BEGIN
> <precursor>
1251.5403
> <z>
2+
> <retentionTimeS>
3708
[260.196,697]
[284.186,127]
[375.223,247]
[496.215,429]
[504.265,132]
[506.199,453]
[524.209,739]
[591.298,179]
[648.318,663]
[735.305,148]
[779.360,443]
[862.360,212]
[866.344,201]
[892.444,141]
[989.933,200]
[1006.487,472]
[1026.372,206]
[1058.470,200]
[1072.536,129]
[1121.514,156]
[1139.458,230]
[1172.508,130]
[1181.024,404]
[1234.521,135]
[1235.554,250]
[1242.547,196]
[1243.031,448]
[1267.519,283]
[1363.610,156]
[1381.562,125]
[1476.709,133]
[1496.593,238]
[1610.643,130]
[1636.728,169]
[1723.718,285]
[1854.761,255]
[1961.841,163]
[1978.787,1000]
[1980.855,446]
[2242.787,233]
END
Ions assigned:
m/z 260.196: y2 +LK
m/z 375.223: y3 +D
m/z 504.265: y4 +E
m/z 591.298: y5 +S
m/z 648.318: y6 +G
m/z 779.360: y7 +M
m/z 892.444: y8 +L
m/z 1006.487: y9 +N
m/z 1121.514: y10 +D
m/z 1235.554: y11 +N
m/z 1363.610: y12 +Q
m/z 1476.709: y13 +L
m/z 1636.728: y14 +C[Carbamidomethyl]
m/z 989.933: y17^2 +PNM
m/z 1058.470: y18^2 +H
m/z 1181.024: y21^2 +GTS
m/z 524.209: b5
m/z 735.305: b7 +PN
m/z 866.344: b8 +M
m/z 1026.372: b9 +C[Carbamidomethyl]
m/z 1139.458: b10 +L
m/z 1267.519: b11 +Q
m/z 1381.562: b12 +N
m/z 1496.593: b13 +D
m/z 1610.643: b14 +N
m/z 1723.718: b15 +L
m/z 862.360: b15^2
m/z 1854.761: b16 +M
m/z 1961.841: y17-NH3
m/z 1172.508: y21-NH3^2
m/z 506.199: b5-H2O
m/z 496.215: a5
m/z 1243.031: precursor-NH3^2
ID: [Delta:H(2)C(2)]-DGTSHPNMC[Carbamidomethyl]LQNDNLMGSEDLK
Confidence: 65%

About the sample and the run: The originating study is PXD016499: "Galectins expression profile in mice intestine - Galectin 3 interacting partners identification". The sample under study is from Mus musculus. Conditions of this sample: strain: C57BL/6; material: jejunum enterocytes. Proteolytic enzyme: trypsin. Dissociation method: HCD.